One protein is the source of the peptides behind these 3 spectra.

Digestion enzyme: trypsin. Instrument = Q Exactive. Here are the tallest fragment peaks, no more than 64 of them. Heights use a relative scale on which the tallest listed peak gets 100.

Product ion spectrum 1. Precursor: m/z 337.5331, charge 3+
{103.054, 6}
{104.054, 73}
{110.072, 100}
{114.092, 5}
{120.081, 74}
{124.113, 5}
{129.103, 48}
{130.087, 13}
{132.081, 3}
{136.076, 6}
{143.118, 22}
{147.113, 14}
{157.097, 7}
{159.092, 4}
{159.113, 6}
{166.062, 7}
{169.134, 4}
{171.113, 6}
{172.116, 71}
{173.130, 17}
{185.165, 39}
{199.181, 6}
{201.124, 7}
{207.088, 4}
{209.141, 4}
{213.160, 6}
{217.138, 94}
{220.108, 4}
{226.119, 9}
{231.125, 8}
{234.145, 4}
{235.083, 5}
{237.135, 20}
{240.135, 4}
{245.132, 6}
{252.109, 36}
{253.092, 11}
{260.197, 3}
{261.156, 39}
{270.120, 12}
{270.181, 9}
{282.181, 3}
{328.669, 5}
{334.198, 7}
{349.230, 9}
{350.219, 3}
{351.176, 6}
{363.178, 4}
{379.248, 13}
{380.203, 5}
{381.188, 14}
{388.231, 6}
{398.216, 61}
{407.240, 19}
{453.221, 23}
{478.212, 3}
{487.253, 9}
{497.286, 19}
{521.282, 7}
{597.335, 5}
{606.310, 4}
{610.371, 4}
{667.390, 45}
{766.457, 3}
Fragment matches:
- 104.054: imm(M)
- 110.072: imm(H)
- 129.103: y1-H2O
- 130.087: y1-NH3
- 143.118: internal GL-CO
- 147.113: y1
- 157.097: internal VG
- 171.113: internal GL
- 185.165: internal IV-CO
- 209.141: internal VH-CO
- 213.160: internal IV
- 217.138: a2
- 237.135: internal VH
- 245.132: b2
- 252.109: internal HN
- 261.156: y2
- 270.181: internal IVG
- 334.198: y6(2+)
- 350.219: internal LVH
- 351.176: internal VHN
- 380.203: y3-H2O
- 381.188: y3-NH3
- 398.216: y3
- 407.240: internal GLVH
- 497.286: y4
- 610.371: y5
- 667.390: y6
- 766.457: y7
Candidate: MIVGLVHNK [very high]

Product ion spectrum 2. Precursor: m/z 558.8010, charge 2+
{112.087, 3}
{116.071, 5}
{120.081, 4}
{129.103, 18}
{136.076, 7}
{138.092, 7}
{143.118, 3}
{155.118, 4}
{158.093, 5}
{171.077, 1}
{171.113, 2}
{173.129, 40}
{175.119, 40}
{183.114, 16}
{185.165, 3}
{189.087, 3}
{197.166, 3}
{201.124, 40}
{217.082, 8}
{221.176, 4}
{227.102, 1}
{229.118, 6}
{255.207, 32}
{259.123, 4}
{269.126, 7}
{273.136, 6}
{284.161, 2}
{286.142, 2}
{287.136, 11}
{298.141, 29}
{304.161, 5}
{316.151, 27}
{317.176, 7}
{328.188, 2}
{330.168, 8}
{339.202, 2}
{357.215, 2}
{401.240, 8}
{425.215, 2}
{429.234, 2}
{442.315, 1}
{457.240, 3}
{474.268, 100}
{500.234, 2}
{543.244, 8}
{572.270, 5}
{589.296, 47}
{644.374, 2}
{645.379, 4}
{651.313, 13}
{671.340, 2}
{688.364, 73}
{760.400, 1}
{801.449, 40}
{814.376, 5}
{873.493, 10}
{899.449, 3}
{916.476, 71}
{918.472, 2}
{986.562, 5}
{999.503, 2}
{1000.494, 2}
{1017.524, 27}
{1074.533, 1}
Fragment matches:
- 112.087: imm(R-NH3)
- 143.118: internal GI-CO
- 158.093: y1-NH3
- 171.113: internal GI
- 173.129: a2
- 175.119: y1
- 183.114: b2-H2O
- 189.087: internal TD-CO
- 201.124: b2
- 217.082: internal TD
- 229.118: internal DI
- 286.142: internal DGI
- 287.136: y2-NH3
- 298.141: b3-H2O
- 304.161: y2
- 316.151: b3
- 328.188: internal DIV
- 330.168: internal TDI
- 401.240: a4
- 429.234: b4
- 457.240: y4-NH3
- 474.268: y4
- 572.270: y5-NH3
- 589.296: y5
- 671.340: y6-NH3
- 688.364: y6
- 801.449: y7
- 899.449: y8-NH3
- 916.476: y8
- 1000.494: y9-NH3
- 1017.524: y9
Candidate: VTDIVDGIER [very high]

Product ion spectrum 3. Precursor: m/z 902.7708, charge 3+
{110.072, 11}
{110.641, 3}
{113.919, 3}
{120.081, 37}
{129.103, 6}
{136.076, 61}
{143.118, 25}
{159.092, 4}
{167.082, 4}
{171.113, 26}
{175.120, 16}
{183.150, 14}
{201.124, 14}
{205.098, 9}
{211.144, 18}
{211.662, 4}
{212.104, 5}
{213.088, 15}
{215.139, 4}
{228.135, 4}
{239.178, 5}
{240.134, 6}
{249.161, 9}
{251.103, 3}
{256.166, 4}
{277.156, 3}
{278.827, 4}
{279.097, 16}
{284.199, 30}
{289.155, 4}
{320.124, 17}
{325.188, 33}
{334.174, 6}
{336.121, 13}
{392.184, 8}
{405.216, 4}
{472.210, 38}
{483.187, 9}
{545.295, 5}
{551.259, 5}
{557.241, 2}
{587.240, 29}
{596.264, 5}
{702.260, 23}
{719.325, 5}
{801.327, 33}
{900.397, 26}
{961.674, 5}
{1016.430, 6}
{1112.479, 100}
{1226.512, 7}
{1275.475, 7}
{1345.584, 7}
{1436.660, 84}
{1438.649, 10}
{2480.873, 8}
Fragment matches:
- 110.072: imm(H)
- 120.081: imm(F)
- 136.076: imm(Y)
- 143.118: a2
- 171.113: b2
- 175.120: y1
- 183.150: internal LP-CO
- 205.098: internal GF
- 211.144: internal LP
- 212.104: internal NP
- 213.088: internal PD
- 228.135: internal LN
- 249.161: internal LY-CO
- 251.103: internal YD-CO
- 277.156: internal LY
- 279.097: internal YD
- 284.199: b3
- 320.124: internal GFD
- 325.188: internal PLN
- 336.121: internal DYG
- 392.184: internal LYD
- 472.210: y3
- 483.187: internal DYGF
- 587.240: y4
- 702.260: y5
- 801.327: y6
- 900.397: y7
- 1112.479: y9
- 1226.512: y10
- 1436.660: y12
Candidate: GLLYDYGFDILPLNPDVVDDC(cam)HR [very high]

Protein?
ATP-dependent 6-phosphofructokinase (pfkA, A0A0B7GZR3, Treponema phagedenis).

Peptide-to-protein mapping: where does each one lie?
GLLYDYGFDILPLNPDVVDDCHR (122-144), VTDIVDGIER (160-169), MIVGLVHNK (395-403).

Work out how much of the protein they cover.
The peptides include 42 of the 449 residues of the protein (9%).